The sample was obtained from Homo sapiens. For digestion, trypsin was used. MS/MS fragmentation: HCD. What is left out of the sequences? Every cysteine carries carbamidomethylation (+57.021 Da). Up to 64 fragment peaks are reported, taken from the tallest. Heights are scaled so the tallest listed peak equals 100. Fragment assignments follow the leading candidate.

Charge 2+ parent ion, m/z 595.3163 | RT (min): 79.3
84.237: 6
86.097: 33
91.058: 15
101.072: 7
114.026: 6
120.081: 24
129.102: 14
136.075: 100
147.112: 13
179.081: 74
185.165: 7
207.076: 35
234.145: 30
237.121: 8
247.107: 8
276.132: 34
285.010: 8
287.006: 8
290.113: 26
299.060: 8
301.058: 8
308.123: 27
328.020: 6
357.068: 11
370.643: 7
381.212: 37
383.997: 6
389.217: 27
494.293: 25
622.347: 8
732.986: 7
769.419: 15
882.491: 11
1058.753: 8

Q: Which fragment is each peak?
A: 147.112 (y1 +K); 234.145 (y2 +S); 381.212 (y3 +F); 494.293 (y4 +I); 622.347 (y5 +Q); 769.419 (y6 +F); 882.491 (y7 +L); 207.076 (b1 +[+43.0058]-Y); 308.123 (b2 +T); 129.102 (y1-H2O); 290.113 (b2-H2O); 179.081 (a1); 276.132 (int. FQ); 389.217 (int. LFQ); 86.097 (imm. L/I); 101.072 (imm. Q); 120.081 (imm. F); 136.075 (imm. Y)

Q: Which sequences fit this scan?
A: [+43.0058]-YTLFQIFSK (prob. 0.99)

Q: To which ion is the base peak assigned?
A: The peak at m/z 136.075 comes from imm. Y, that is, the immonium ion of tyrosine.

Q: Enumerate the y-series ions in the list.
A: y1, y2, y3, y4, y5, y6 and y7.

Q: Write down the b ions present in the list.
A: b1 and b2.

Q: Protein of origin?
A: von Willebrand factor (VWF, P04275), residues 1363 to 1371.